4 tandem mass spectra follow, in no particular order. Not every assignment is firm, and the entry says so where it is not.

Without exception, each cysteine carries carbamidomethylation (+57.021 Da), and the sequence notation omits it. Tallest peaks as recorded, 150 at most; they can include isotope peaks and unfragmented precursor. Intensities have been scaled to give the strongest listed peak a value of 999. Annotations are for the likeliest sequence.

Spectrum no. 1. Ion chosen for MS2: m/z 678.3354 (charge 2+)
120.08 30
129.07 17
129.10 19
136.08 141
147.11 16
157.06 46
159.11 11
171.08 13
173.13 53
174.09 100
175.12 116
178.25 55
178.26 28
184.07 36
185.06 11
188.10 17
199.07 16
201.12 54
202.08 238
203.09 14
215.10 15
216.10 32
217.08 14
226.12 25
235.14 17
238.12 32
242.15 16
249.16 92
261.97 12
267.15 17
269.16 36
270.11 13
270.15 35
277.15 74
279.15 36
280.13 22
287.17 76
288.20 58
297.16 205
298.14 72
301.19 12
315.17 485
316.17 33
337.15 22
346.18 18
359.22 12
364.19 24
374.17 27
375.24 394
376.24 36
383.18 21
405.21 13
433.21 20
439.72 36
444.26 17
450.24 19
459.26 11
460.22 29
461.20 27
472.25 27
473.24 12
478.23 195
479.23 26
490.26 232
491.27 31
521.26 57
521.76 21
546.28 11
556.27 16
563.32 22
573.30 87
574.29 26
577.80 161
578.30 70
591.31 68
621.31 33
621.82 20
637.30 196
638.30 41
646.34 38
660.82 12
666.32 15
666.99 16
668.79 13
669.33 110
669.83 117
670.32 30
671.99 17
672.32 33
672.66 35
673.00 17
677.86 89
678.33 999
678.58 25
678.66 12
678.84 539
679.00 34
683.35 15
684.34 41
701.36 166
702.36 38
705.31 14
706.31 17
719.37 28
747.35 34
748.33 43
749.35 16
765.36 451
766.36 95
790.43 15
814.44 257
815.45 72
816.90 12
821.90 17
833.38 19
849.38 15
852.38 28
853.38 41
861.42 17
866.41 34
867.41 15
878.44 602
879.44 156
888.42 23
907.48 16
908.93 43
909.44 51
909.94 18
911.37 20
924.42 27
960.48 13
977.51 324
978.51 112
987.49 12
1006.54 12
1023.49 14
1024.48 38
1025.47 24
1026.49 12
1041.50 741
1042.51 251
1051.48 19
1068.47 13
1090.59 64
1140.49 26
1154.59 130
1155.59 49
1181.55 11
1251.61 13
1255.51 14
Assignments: 175.12 (y1+); 288.20 (y2+); 375.24 (y3+); 490.26 (y4+); 637.30 (y5+); 765.36 (y6+); 383.18 (y6++); 878.44 (y7+); 439.72 (y7++); 1041.50 (y8+); 521.26 (y8++); 1154.59 (y9+); 577.80 (y9++); 621.31 (y10++); 202.08 (b2+); 315.17 (b3+); 478.23 (b4+); 591.31 (b5+); 719.37 (b6+); 866.41 (b7+); 1068.47 (b9+); 1181.55 (b10+); 472.25 (y4-H2O+); 473.24 (y4-NH3+); 747.35 (y6-H2O+); 748.33 (y6-NH3+); 374.17 (y6-H2O++); 814.44 (y7-CH4SO+); 861.42 (y7-NH3+); 977.51 (y8-CH4SO+); 1023.49 (y8-H2O+); 1024.48 (y8-NH3+); 1090.59 (y9-CH4SO+); 184.07 (b2-H2O+); 185.06 (b2-NH3+); 297.16 (b3-H2O+); 298.14 (b3-NH3+); 460.22 (b4-H2O+); 461.20 (b4-NH3+); 573.30 (b5-H2O+); 701.36 (b6-H2O+); 849.38 (b7-NH3+); 174.09 (a2+); 287.17 (a3+); 450.24 (a4+); 563.32 (a5+); 646.34 (parent-CH4SO++); 669.33 (parent-H2O++); 669.83 (parent-NH3++); 678.33 (parent++); 173.13 (int SL-CO); 201.12 (int SL); 242.15 (int LQ); 249.16 (int LY-CO); 277.15 (int LY); 346.18 (int SLY-H2O); 364.19 (int SLY); 405.21 (int YLQ); 136.08 (Y immonium); 203.09 (b2+ iso1); 316.17 (b3+ iso1); 376.24 (y3+ iso1); 479.23 (b4+ iso1); 491.27 (y4+ iso1); 521.76 (y8++ iso1); 578.30 (y9++ iso1); 621.82 (y10++ iso1); 638.30 (y5+ iso1); 670.32 (parent-NH3++ iso1); 678.84 (parent++ iso1); 702.36 (b6-H2O+ iso1); 766.36 (y6+ iso1); 815.45 (y7-CH4SO+ iso1); 867.41 (b7+ iso1); 879.44 (y7+ iso1); 978.51 (y8-CH4SO+ iso1); 1025.47 (y8-NH3+ iso1); 1042.51 (y8+ iso1); 1155.59 (y9+ iso1)
Shortlist:
* NSLYLQM[Oxidation]N[Deamidated]SLR | 99%
Modified residues: oxidation on M7 and deamidation on N8
Backbone bonds with an ion: 10 of 10

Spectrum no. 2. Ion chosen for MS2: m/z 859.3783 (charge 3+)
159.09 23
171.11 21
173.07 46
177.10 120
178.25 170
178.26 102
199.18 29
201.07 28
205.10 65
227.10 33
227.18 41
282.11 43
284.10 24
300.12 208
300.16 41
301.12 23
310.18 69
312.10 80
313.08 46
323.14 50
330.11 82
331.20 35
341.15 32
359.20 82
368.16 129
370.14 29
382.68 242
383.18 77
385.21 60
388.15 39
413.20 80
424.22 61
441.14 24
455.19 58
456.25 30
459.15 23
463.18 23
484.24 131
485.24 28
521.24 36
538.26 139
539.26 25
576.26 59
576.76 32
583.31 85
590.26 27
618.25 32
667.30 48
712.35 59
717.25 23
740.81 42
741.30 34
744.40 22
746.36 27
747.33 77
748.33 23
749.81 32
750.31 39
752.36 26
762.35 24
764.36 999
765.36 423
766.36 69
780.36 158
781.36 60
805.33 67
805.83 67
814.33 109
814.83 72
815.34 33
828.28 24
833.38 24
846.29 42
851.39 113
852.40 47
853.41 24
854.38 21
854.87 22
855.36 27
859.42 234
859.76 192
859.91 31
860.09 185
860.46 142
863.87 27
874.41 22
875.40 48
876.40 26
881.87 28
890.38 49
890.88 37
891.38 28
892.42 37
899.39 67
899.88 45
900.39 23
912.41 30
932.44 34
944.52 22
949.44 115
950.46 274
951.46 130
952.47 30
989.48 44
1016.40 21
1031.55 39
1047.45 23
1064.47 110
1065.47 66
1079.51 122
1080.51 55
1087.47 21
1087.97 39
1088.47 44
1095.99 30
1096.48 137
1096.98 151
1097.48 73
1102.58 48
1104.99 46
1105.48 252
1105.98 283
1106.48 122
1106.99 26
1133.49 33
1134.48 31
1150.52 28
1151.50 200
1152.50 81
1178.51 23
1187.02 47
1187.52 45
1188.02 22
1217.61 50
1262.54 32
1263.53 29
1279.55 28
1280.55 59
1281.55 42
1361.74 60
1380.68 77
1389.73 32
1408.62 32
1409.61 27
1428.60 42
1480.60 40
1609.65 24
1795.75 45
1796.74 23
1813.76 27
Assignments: 310.18 (y2+); 424.22 (y3+); 538.26 (y4+); 667.30 (y5+); 764.36 (y6+); 382.68 (y6++); 892.42 (y7+); 949.44 (y8+); 1150.52 (y10+); 1279.55 (y11+); 1104.99 (y19++); 205.10 (b2+); 368.16 (b3+); 780.36 (b7+); 521.24 (y4-NH3+); 747.33 (y6-NH3+); 874.41 (y7-H2O+); 1133.49 (y10-NH3+); 1262.54 (y11-NH3+); 890.38 (y15-NH3++); 1047.45 (y18-H2O++); 1095.99 (y19-H2O++); 1096.48 (y19-NH3++); 762.35 (b7-H2O+); 1795.75 (b16-NH3+); 177.10 (a2+); 752.36 (a7+); 227.10 (int PE); 282.11 (int PSD-H2O); 300.12 (int PSD); 341.15 (int PEN); 388.15 (int ESNG); 413.20 (int PSDI); 455.19 (int PENN); 463.18 (int YPSD); 618.25 (int PENNY); 159.09 (W immonium); 301.12 (int PSD iso1); 383.18 (y6++ iso1); 539.26 (y4+ iso1); 765.36 (y6+ iso1); 766.36 (y6+ iso2); 781.36 (b7+ iso1); 890.88 (y15-NH3++ iso1); 891.38 (y15-NH3++ iso2); 1096.98 (y19-NH3++ iso1); 1097.48 (y19-NH3++ iso2); 1796.74 (b16-NH3+ iso1)
Shortlist:
* GFYPSDISVEW[Oxidation]ESNGQPENNYK | 70%
* other | 30%

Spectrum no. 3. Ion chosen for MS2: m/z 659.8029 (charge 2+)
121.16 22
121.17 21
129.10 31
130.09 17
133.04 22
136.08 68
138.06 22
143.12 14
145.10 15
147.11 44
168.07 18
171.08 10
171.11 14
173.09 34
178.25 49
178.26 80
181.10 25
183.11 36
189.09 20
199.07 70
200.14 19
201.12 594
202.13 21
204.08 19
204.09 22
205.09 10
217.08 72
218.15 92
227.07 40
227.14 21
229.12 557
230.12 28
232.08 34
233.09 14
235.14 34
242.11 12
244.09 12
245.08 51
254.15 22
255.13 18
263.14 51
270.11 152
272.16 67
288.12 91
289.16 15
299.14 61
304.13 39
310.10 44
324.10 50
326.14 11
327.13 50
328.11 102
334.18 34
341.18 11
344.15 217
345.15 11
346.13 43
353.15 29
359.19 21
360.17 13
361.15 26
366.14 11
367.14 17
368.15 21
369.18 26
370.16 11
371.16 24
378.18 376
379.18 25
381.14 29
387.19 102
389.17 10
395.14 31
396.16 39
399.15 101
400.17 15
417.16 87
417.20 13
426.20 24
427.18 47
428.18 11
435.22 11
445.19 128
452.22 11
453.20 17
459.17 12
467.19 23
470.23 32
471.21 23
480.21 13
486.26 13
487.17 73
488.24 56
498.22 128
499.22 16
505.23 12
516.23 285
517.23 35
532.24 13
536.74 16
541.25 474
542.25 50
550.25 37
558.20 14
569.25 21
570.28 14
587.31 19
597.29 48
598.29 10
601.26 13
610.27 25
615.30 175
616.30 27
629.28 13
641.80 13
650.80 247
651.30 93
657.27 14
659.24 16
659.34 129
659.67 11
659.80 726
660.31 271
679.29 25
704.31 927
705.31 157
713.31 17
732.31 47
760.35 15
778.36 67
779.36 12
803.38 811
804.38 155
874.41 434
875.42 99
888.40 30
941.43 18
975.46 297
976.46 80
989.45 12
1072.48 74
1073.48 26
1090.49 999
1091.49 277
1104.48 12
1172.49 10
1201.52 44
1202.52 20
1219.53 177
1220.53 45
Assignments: none made
Shortlist: no reliable match

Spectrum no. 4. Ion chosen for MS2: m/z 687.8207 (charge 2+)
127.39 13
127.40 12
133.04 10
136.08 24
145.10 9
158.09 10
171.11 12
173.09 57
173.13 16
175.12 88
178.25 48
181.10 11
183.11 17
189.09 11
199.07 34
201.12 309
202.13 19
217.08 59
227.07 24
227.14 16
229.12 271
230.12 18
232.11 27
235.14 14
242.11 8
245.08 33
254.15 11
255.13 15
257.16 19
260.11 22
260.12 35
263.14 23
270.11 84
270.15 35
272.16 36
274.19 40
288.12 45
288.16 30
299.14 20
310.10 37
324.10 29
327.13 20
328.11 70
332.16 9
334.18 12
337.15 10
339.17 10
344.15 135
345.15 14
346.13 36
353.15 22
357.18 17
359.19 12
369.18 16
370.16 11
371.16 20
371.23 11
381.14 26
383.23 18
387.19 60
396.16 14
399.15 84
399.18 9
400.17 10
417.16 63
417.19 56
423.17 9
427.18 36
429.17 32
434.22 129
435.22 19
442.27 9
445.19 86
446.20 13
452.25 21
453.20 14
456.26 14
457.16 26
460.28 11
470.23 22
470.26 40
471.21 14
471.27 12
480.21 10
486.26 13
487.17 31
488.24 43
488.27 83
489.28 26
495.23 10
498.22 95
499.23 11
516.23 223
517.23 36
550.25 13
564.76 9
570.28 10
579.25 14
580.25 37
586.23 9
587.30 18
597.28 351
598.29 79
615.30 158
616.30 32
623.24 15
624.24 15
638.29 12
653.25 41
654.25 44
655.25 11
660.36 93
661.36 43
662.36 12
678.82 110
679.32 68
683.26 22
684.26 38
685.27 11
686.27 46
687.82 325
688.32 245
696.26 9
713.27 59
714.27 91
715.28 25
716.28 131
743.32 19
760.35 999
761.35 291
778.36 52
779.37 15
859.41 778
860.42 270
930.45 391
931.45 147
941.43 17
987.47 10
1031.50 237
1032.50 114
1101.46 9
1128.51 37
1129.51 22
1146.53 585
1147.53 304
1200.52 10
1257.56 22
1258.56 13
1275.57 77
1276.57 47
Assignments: none made
Shortlist: none found

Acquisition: The sample material stems from Homo sapiens. Digestion: trypsin. Spectra were recorded on Orbitrap Fusion Lumos using HCD fragmentation.